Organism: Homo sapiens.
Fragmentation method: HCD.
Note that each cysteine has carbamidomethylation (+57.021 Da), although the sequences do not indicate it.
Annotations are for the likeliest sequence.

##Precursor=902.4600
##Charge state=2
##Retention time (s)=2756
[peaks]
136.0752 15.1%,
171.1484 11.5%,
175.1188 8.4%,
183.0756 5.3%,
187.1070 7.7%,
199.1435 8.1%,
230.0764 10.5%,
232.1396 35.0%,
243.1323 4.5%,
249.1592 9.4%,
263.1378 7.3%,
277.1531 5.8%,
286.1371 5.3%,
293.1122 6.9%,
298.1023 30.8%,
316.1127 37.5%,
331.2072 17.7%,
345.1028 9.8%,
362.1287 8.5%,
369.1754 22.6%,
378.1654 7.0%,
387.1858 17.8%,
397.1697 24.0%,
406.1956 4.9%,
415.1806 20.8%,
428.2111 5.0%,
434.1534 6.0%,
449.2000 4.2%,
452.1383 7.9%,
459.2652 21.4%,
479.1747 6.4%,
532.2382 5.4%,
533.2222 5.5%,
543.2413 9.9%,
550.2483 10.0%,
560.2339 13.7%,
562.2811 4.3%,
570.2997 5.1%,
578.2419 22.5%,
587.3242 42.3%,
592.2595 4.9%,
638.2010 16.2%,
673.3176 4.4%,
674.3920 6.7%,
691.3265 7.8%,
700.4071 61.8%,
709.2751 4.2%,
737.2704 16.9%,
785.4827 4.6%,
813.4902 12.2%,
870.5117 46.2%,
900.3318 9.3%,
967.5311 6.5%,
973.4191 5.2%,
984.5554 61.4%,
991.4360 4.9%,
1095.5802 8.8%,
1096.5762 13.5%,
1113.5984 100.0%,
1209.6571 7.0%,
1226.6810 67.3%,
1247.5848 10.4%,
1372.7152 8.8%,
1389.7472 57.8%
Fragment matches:
175.1188 y1
232.1396 y2
331.2072 y3
459.2652 y4
587.3242 y5
700.4071 y6
813.4902 y7
870.5117 y8
984.5554 y9
1113.5984 y10
1226.6810 y11
1389.7472 y12
316.1127 b3
415.1806 b4
578.2419 b5
691.3265 b6
991.4360 b9
570.2997 y5-17
967.5311 y9-17
1095.5802 y10-18
1096.5762 y10-17
1209.6571 y11-17
1372.7152 y12-17
183.0756 b2-18
298.1023 b3-18
397.1697 b4-18
560.2339 b5-18
673.3176 b6-18
973.4191 b9-18
387.1858 a4
550.2483 a5
243.1323 internal IE
249.1592 internal YI-28
263.1378 internal VY
277.1531 internal YI
286.1371 internal ADV
378.1654 internal DVY
406.1956 internal YIE
449.2000 internal ADVY
136.0752 imm Y
Rank 1: EADVYIENGIIQQVGR (99%)
Modified residues: none; Chemical formula: C78H126N22O27; Error: -6.0 ppm; Matched intensity: 80%; Cleavages seen: 13 of 15; Protein match: Dihydropyrimidinase-related protein 5 (DPYSL5, Q9BPU6); Protein's organism: Homo sapiens; Measured neutral mass: 1802.905 Da